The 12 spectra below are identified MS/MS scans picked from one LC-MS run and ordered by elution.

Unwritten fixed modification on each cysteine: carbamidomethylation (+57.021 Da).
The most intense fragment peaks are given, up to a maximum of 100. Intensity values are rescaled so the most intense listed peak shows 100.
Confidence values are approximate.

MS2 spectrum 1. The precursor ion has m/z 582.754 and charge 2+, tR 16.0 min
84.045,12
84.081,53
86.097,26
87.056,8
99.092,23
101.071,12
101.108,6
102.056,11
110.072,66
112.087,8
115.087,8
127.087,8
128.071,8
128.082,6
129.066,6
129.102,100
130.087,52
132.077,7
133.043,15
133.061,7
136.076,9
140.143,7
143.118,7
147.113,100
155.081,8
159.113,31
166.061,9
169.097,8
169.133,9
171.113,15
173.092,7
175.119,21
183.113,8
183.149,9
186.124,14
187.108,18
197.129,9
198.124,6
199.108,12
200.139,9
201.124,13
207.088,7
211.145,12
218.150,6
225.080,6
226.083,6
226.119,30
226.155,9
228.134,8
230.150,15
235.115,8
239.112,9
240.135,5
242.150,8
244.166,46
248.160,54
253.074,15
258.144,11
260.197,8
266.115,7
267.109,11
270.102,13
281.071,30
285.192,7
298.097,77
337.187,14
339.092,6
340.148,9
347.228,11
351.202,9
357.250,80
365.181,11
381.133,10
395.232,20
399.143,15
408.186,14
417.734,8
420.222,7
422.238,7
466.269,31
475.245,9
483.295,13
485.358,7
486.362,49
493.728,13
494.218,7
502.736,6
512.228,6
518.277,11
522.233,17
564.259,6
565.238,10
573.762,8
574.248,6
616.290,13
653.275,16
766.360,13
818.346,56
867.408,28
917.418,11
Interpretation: CHTIMNCTK, very strong, 99%
Matched intensity: 41% | Bonds covered: 7 of 8
Annotation:
m/z 147.113: y1
m/z 129.102: y1-H2O
m/z 298.097: b2
m/z 110.072: imm H
m/z 248.160: y2
m/z 84.081: imm K-NH3
m/z 130.087: y1-NH3
m/z 867.408: y7
m/z 86.097: imm L/I
m/z 522.233: y4
m/z 653.275: y5
m/z 399.143: b3
m/z 133.043: a1
m/z 230.150: y2-H2O
m/z 493.728: y8-H2O++
m/z 766.360: y6
m/z 270.102: a2
m/z 381.133: b3-H2O
m/z 87.056: imm N
m/z 494.218: b4-H2O
m/z 101.108: imm K
m/z 502.736: y8++
m/z 512.228: b4

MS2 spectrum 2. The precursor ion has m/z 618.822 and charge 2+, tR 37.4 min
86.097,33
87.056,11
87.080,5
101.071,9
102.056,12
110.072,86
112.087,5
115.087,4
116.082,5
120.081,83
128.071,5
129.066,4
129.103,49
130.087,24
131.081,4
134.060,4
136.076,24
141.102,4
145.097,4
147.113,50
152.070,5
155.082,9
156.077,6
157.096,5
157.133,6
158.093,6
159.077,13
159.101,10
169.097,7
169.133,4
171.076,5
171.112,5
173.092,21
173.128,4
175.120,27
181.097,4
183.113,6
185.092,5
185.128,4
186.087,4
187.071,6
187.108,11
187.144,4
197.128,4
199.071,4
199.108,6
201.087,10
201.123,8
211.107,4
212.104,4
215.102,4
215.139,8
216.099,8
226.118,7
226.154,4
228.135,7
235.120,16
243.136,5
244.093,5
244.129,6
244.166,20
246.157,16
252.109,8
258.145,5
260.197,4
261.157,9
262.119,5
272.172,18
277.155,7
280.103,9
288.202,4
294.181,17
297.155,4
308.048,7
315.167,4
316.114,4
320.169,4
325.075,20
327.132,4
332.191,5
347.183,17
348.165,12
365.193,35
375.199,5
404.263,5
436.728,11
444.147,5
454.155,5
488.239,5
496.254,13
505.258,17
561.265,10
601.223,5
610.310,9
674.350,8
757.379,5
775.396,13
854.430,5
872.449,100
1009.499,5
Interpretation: LNHPTLGEEAR, very strong, 99%
Matched intensity: 39% | Bonds covered: 8 of 10
Annotation:
m/z 872.449: y8
m/z 110.072: imm H
m/z 365.193: b3
m/z 86.097: imm L/I
m/z 175.120: y1
m/z 347.183: b3-H2O
m/z 505.258: y9++
m/z 246.157: y2
m/z 775.396: y7
m/z 102.056: imm E
m/z 348.165: b3-NH3
m/z 436.728: y8++
m/z 87.056: imm N
m/z 561.265: y5
m/z 610.310: precursor-NH3++
m/z 674.350: y6
m/z 228.135: b2
m/z 158.093: y1-NH3
m/z 375.199: y3
m/z 112.087: imm R-NH3
m/z 1009.499: y9
m/z 757.379: y7-H2O
m/z 316.114: internal-GEE
m/z 211.107: b2-NH3

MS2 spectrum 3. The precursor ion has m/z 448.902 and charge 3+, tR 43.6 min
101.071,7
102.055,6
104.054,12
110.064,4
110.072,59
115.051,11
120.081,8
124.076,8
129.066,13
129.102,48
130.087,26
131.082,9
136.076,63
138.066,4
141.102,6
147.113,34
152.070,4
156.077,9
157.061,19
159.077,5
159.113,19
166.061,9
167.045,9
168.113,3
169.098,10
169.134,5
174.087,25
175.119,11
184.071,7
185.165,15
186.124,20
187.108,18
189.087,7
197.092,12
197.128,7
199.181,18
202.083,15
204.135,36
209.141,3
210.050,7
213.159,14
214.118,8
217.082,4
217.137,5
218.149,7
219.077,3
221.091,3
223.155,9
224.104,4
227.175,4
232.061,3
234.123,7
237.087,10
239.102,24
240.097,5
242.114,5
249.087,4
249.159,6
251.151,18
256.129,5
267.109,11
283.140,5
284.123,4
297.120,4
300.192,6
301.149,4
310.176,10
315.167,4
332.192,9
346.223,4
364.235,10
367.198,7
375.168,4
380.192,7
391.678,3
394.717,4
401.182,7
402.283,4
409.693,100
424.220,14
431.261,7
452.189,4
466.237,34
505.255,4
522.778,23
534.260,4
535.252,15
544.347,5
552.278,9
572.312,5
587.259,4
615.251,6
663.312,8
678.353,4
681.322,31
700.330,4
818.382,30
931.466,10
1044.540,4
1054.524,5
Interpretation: NSVLLHEQGYGK, very strong, 99%
Matched intensity: 66% | Bonds covered: 10 of 11
Annotation:
m/z 409.693: y7++
m/z 136.076: imm Y
m/z 110.072: imm H
m/z 129.102: y1-H2O
m/z 204.135: y2
m/z 147.113: y1
m/z 466.237: y8++
m/z 681.322: y6
m/z 818.382: y7
m/z 130.087: y1-NH3
m/z 174.087: a2
m/z 522.778: y9++
m/z 186.124: y2-H2O
m/z 199.181: internal-LL-CO
m/z 251.151: internal-LH
m/z 187.108: y2-NH3
m/z 185.165: internal-VL-CO
m/z 202.083: b2
m/z 535.252: y5-NH3
m/z 424.220: y4
m/z 213.159: internal-VL
m/z 267.109: internal-HE
m/z 364.235: internal-LLH
m/z 931.466: y8
m/z 552.278: y5
m/z 223.155: internal-LH-CO
m/z 663.312: y6-H2O
m/z 101.071: imm Q
m/z 184.071: b2-H2O
m/z 367.198: y3
m/z 380.192: internal-LHE
m/z 401.182: y7-NH3++
m/z 102.055: imm E
m/z 300.192: internal-SVL
m/z 572.312: y10++
m/z 283.140: b3-H2O
m/z 227.175: internal-LL
m/z 452.189: internal-HEQG
m/z 284.123: b3-NH3
m/z 301.149: b3
m/z 1044.540: y9
m/z 221.091: internal-GY

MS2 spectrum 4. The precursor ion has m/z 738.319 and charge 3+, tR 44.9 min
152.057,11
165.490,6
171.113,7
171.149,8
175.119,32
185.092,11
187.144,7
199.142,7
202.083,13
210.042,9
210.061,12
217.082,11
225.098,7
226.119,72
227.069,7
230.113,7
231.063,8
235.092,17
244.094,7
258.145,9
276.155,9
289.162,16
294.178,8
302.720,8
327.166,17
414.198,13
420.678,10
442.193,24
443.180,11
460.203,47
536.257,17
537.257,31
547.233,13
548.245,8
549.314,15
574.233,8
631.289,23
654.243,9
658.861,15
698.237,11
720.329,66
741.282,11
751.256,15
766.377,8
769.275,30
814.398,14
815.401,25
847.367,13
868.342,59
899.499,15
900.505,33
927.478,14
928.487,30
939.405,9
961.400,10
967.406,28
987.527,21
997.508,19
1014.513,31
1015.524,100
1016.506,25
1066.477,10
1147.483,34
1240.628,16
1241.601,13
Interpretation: DDDQHSAVVVGENSEHSMEK, very strong, 99%
Matched intensity: 23% | Bonds covered: 10 of 19
Annotation:
m/z 868.342: b8
m/z 1147.483: y10
m/z 769.275: b7
m/z 967.406: b9
m/z 631.289: y5
m/z 751.256: b7-H2O
m/z 847.367: y7
m/z 741.282: a7
m/z 698.237: b6
m/z 1066.477: b10
m/z 961.400: y8
m/z 276.155: y2
m/z 258.145: y2-H2O
m/z 574.233: y10++
m/z 231.063: b2

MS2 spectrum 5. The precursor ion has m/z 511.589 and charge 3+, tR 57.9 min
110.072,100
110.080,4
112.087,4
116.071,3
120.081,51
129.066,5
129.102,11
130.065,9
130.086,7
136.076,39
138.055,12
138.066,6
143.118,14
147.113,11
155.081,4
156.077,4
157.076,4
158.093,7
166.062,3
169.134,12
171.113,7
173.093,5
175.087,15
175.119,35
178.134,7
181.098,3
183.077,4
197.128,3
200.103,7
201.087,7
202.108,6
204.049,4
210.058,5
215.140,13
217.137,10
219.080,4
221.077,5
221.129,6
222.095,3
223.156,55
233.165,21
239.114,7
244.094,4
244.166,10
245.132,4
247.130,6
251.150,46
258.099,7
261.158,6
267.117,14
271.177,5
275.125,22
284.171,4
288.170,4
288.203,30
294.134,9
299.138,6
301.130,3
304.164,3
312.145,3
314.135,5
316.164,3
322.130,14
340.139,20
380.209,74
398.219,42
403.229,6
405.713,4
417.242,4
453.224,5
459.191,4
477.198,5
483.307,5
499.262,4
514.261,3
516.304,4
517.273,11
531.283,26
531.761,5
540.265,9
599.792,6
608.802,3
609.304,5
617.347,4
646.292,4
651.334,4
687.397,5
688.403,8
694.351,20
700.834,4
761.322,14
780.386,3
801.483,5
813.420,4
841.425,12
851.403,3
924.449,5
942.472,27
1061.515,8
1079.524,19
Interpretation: IMAQFESGAVHTNK, strong, 95%
Matched intensity: 22% | Bonds covered: 7 of 13
Annotation:
m/z 110.072: imm H
m/z 120.081: imm F
m/z 942.472: y9
m/z 147.113: y1
m/z 129.102: y1-H2O
m/z 217.137: a2
m/z 130.086: y1-NH3
m/z 261.158: y2
m/z 609.304: y11++
m/z 173.093: y3-NH3++
m/z 924.449: y9-H2O
m/z 245.132: b2
m/z 288.170: a3
m/z 499.262: y4
m/z 813.420: y8
m/z 316.164: b3

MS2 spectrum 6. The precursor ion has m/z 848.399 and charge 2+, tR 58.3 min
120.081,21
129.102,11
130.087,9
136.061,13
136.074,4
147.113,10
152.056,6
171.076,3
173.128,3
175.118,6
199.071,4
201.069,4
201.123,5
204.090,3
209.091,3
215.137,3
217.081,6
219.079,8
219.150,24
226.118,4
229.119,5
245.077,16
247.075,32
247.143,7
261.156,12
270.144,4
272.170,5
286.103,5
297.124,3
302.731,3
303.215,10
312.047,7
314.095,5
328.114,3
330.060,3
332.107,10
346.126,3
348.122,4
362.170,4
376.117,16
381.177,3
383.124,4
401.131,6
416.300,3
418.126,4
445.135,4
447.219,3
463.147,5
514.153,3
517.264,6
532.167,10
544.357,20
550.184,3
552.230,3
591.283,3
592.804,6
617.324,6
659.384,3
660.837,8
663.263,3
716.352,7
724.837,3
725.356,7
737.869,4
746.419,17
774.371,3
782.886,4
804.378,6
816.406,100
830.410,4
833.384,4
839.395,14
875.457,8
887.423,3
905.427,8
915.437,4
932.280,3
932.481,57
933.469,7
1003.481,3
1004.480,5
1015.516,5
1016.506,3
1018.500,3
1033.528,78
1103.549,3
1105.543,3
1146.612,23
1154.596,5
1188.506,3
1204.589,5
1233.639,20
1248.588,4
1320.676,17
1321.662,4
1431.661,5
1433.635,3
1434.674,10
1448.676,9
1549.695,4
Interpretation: MDESSLTGESDQIRK, very strong, 99%
Matched intensity: 55% | Bonds covered: 14 of 14
Annotation:
m/z 1033.528: y9
m/z 932.481: y8
m/z 247.075: b2
m/z 1146.612: y10
m/z 1233.639: y11
m/z 544.357: y4
m/z 746.419: y6
m/z 1320.676: y12
m/z 376.117: b3
m/z 245.077: internal-DE
m/z 839.395: precursor-H2O++
m/z 129.102: y1-H2O
m/z 147.113: y1
m/z 303.215: y2
m/z 332.107: internal-DES
m/z 532.167: b5-H2O
m/z 130.087: y1-NH3
m/z 875.457: y7
m/z 660.837: y12++
m/z 219.079: a2
m/z 725.356: y13++
m/z 716.352: y13-H2O++
m/z 617.324: y11++
m/z 217.081: internal-ES
m/z 517.264: y9++
m/z 1015.516: y9-H2O
m/z 201.123: internal-SL
m/z 463.147: b4
m/z 445.135: b4-H2O
m/z 782.886: y14++
m/z 199.071: internal-ES-H2O
m/z 1549.695: b14
m/z 348.122: a3
m/z 915.437: y8-NH3
m/z 659.384: y5
m/z 774.371: y14-NH3++
m/z 416.300: y3
m/z 1016.506: y9-NH3
m/z 173.128: internal-SL-CO
m/z 550.184: b5
m/z 663.263: b6
m/z 215.137: internal-LT

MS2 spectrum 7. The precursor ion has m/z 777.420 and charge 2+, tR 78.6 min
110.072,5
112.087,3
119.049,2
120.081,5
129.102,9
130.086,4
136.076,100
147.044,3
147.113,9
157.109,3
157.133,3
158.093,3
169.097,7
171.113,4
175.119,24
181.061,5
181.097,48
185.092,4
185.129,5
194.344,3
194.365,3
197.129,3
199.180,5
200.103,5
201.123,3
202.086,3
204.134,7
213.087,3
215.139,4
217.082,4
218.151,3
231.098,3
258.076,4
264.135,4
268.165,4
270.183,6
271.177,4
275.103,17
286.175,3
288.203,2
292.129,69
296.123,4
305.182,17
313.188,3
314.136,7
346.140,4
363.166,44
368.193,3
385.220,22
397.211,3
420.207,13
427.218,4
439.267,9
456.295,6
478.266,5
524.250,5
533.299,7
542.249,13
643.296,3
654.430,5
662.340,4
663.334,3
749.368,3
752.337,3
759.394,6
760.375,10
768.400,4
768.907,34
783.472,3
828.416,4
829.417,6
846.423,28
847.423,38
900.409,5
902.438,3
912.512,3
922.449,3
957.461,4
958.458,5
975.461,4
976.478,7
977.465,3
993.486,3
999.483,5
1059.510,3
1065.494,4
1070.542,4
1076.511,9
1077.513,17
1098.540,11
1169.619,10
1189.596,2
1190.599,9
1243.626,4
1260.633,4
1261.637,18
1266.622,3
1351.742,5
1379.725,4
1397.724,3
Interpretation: RLDQEEEVVPAIR, very strong, 99%
Matched intensity: 20% | Bonds covered: 9 of 12
Annotation:
m/z 768.907: precursor-NH3++
m/z 175.119: y1
m/z 385.220: b3
m/z 1098.540: b9
m/z 1169.619: y10
m/z 439.267: y4-NH3
m/z 456.295: y4
m/z 999.483: b8
m/z 654.430: y6
m/z 900.409: b7
m/z 1379.725: b12
m/z 271.177: y2-NH3
m/z 1070.542: a9
m/z 768.400: precursor-H2O++
m/z 783.472: y7
m/z 1397.724: y12
m/z 1266.622: b11
m/z 368.193: b3-NH3
m/z 112.087: imm R-NH3
m/z 912.512: y8
m/z 158.093: y1-NH3
m/z 157.109: y1-H2O
m/z 288.203: y2
Likely interfering peptide: YQALTEPSELDTGK/2 at m/z 776.38, with y1 147.113, y2 204.134, b2 292.129, y3 305.182, b3 363.166, y4 420.207, y6 662.340, y7 749.368, y8 846.423, y9 975.461, y10 1076.511, y11 1189.596, y12 1260.633

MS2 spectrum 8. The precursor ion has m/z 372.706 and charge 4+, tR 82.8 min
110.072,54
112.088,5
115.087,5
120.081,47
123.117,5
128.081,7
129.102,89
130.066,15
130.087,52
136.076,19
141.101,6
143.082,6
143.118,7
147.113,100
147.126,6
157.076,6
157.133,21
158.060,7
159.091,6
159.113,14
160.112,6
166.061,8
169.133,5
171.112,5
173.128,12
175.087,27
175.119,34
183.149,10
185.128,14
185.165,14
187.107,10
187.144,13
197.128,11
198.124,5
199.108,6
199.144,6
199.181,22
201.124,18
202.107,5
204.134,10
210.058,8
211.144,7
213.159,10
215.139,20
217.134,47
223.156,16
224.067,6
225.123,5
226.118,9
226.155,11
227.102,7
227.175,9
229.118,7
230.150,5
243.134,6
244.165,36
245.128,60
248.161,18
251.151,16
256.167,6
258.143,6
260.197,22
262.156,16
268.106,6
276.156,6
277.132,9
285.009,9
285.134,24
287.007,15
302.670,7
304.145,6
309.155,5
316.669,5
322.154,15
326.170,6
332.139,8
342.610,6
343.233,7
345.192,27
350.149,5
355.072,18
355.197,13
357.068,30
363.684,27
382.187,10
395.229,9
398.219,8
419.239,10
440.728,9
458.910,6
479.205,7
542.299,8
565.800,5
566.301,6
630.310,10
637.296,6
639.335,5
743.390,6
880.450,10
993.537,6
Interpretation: IPFHIHLEEQPK, very strong, 99%
Matched intensity: 36% | Bonds covered: 9 of 11
Annotation:
m/z 147.113: y1
m/z 129.102: y1-H2O
m/z 110.072: imm H
m/z 130.087: y1-NH3
m/z 120.081: imm F
m/z 244.165: y2
m/z 363.684: y6-NH3++
m/z 355.197: y3-NH3
m/z 226.155: y2-H2O
m/z 880.450: y7
m/z 183.149: a2
m/z 382.187: internal-PFH
m/z 630.310: y5
m/z 440.728: y7++
m/z 398.219: internal-FHI
m/z 211.144: b2
m/z 566.301: y9++ M+1
m/z 458.910: y11+++
m/z 743.390: y6
m/z 993.537: y8
m/z 639.335: y10++
m/z 565.800: y9++

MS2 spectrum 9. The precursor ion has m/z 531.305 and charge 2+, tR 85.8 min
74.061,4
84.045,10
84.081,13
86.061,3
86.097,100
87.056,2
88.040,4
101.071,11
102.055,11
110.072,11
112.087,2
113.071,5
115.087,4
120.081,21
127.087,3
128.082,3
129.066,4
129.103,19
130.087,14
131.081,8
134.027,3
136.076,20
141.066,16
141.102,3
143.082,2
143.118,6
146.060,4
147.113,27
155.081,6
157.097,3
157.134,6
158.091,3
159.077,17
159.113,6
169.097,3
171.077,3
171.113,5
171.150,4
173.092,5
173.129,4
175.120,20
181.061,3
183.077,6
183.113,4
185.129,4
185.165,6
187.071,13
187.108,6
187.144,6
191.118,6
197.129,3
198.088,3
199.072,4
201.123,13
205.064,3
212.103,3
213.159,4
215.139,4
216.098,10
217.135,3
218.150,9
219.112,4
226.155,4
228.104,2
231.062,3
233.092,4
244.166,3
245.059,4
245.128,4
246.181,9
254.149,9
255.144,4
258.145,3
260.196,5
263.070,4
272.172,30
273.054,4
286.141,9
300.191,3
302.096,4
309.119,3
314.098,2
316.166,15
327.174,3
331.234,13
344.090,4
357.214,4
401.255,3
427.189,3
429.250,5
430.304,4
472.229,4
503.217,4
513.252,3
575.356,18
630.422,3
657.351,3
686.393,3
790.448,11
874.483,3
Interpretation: GTISQPFAIK, very strong, 99%
Matched intensity: 45% | Bonds covered: 6 of 9
Annotation:
m/z 86.097: imm L/I
m/z 147.113: y1
m/z 120.081: imm F
m/z 129.103: y1-H2O
m/z 575.356: y5
m/z 159.077: b2
m/z 141.066: b2-H2O
m/z 316.166: internal-PFA
m/z 130.087: y1-NH3
m/z 84.081: imm K-NH3
m/z 331.234: y3
m/z 101.071: imm Q
m/z 790.448: y7
m/z 84.045: imm Q-NH3
m/z 254.149: b3-H2O
m/z 131.081: a2
m/z 260.196: y2
m/z 429.250: internal-PFAI
m/z 74.061: imm T
m/z 686.393: y6-NH3
m/z 244.166: a3

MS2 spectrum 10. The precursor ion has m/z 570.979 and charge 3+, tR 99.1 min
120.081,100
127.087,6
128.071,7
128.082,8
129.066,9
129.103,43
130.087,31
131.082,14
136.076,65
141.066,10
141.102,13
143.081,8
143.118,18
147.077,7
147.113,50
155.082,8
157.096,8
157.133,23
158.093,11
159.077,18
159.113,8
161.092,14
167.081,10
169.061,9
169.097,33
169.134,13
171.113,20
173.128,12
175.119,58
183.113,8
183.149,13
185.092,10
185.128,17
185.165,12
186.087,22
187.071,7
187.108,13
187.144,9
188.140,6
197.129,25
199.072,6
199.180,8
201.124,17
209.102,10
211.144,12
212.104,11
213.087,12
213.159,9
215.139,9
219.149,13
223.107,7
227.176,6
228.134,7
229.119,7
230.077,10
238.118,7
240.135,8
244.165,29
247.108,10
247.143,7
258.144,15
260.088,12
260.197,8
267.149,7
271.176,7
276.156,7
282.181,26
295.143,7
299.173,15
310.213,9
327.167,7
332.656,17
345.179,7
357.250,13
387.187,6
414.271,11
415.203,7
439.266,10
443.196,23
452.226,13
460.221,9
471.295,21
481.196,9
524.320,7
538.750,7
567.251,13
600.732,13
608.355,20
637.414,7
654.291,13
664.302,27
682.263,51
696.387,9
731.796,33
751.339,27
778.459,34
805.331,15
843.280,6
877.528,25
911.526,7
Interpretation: LGQYSDGIVGIHGPGIK, very strong, 99%
Matched intensity: 28% | Bonds covered: 11 of 16
Annotation:
m/z 136.076: imm Y
m/z 147.113: y1
m/z 129.103: y1-H2O
m/z 778.459: y8
m/z 130.087: y1-NH3
m/z 664.302: b6
m/z 877.528: y9
m/z 471.295: y5
m/z 171.113: b2
m/z 608.355: y6
m/z 143.118: a2
m/z 299.173: b3
m/z 260.088: internal-SDG
m/z 212.104: internal-GPG
m/z 414.271: y4
m/z 439.266: y9++
m/z 159.113: y3++
m/z 260.197: y2
m/z 271.176: a3
m/z 524.320: y11++

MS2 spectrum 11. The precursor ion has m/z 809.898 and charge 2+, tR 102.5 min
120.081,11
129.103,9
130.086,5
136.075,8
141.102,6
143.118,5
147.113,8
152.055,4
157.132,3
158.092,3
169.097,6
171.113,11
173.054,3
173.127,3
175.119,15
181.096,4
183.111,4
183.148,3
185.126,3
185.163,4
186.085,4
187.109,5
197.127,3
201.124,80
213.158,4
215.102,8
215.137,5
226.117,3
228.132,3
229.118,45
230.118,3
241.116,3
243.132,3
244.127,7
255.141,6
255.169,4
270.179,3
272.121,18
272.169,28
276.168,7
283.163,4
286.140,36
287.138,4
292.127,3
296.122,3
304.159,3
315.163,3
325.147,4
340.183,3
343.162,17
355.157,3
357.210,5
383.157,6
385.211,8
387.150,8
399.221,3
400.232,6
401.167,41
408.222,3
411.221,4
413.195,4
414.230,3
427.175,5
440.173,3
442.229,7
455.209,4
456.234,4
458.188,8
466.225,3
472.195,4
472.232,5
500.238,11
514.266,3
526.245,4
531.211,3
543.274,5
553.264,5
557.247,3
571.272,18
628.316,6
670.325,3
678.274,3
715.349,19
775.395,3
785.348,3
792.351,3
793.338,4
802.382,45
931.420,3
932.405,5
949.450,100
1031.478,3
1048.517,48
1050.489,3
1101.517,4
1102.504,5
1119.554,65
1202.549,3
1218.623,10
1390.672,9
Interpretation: DIGDVAVFSSNNQPR, very strong, 99%
Matched intensity: 70% | Bonds covered: 12 of 14
Annotation:
m/z 949.450: y8
m/z 201.124: a2
m/z 1119.554: y10
m/z 1048.517: y9
m/z 229.118: b2
m/z 802.382: y7
m/z 401.167: b4
m/z 286.140: b3
m/z 272.169: y2
m/z 715.349: y6
m/z 571.272: b6
m/z 343.162: internal-GDVA
m/z 175.119: y1
m/z 500.238: b5
m/z 171.113: internal-IG
m/z 120.081: imm F
m/z 1218.623: y11
m/z 1390.672: y13
m/z 385.211: internal-IGDV
m/z 215.102: internal-DV
m/z 400.232: y3
m/z 383.157: b4-H2O
m/z 628.316: y5
m/z 187.109: internal-DV-CO
m/z 543.274: a6
m/z 553.264: b6-H2O
m/z 143.118: internal-IG-CO
m/z 785.348: y7-NH3
m/z 173.054: internal-GD
m/z 226.117: internal-QP
m/z 466.225: y8-H2O++
m/z 270.179: internal-VAV
m/z 158.092: y1-NH3

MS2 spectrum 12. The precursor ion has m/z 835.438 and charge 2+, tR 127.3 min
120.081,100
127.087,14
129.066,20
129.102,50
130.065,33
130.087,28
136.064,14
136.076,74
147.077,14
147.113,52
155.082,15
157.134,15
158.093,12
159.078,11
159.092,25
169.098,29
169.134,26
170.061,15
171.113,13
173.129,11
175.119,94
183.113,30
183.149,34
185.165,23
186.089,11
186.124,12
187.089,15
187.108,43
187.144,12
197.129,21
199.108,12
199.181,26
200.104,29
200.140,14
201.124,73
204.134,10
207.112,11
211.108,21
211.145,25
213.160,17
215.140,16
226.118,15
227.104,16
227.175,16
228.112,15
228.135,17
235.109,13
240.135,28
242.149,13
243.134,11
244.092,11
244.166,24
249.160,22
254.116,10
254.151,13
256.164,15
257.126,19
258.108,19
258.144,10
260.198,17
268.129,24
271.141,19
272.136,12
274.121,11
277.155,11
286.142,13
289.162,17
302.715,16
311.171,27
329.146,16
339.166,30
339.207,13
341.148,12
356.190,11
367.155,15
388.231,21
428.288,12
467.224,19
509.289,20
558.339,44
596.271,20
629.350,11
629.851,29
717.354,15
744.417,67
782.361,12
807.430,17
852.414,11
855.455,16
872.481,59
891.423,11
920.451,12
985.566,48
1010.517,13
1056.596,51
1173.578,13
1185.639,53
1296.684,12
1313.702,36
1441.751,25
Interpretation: EVGAQEALQWGLVNR, very strong, 99%
Matched intensity: 37% | Bonds covered: 12 of 14
Annotation:
m/z 175.119: y1
m/z 201.124: a2
m/z 744.417: y6
m/z 872.481: y7
m/z 1185.639: y10
m/z 1056.596: y9
m/z 985.566: y8
m/z 558.339: y5
m/z 1313.702: y11
m/z 339.166: b4-H2O
m/z 1441.751: y13
m/z 159.092: imm W
m/z 268.129: b3-H2O
m/z 211.108: b2-H2O
m/z 388.231: y3
m/z 596.271: b6-H2O
m/z 257.126: internal-GAQ
m/z 467.224: b5-H2O
m/z 228.135: internal-VGA
m/z 289.162: y2
m/z 329.146: internal-AQE
m/z 855.455: y7-NH3
m/z 286.142: b3
m/z 158.093: y1-NH3
m/z 272.136: y2-NH3
m/z 1296.684: y11-NH3
m/z 258.144: a3

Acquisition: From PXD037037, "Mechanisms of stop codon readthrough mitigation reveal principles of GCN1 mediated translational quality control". The study's record names Caenorhabditis elegans and Homo sapiens. Worm lysates were used for GFP-Trap or UV-crosslinked biotinylated-probe mRNA pull-down. Bound proteins were digested on-bead with the iST kit (trypsin) and measured label-free on a Q Exactive HF. Enzyme used for proteolysis: trypsin. Mass spectrometer Q Exactive HF, fragmentation HCD.